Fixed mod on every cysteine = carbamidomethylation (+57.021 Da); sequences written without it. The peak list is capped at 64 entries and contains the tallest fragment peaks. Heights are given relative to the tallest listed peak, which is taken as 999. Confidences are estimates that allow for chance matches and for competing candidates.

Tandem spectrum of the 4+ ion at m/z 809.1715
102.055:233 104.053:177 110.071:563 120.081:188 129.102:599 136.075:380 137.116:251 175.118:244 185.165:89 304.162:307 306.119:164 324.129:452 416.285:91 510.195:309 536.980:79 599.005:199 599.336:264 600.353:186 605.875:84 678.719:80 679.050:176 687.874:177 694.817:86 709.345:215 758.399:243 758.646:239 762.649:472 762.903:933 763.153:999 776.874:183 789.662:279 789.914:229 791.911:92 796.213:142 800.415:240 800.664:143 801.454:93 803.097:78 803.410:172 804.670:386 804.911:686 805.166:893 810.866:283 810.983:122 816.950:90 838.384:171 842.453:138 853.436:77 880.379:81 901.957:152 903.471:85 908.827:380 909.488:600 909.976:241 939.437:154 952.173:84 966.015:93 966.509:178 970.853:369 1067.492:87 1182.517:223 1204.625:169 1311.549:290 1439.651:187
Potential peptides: {"ADHGEPIGRGTKVILHLKEDQTEYLEER": "probable, 90%"}
Calculated monoisotopic mass: 3232.6477 Da
Precursor error: +2.9 ppm
Backbone bonds with an ion: 14 of 27
Assigned peaks: y1 at 175.118; y2 at 304.162; y5 at 709.345; y6 at 838.384; y7 at 939.437; y8 at 1067.492; y9 at 1182.517; y10 at 1311.549; y11 at 1439.651; y12^2 at 776.874; y14^2 at 901.957; y23^3 at 908.827; y25^3 at 970.853; y26^4 at 762.649; b3 at 324.129; b5 at 510.195; b17^3 at 599.005; b23^3 at 842.453; b3-18 at 306.119; parent-18^4 at 804.670; parent-17^4 at 804.911; Imm-E at 102.055; Imm-H at 110.071; Imm-Y at 136.075; b17^3 iso1 at 599.336; y26^4 iso1 at 762.903; y26^4 iso2 at 763.153; parent-17^4 iso1 at 805.166

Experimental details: Source organism: Homo sapiens. Sample details: material: cell lysate; method: SILAC, Q Exactive; silac pair: MCF-10A vs MCF-7. The digesting enzyme was trypsin. Frag. method: HCD.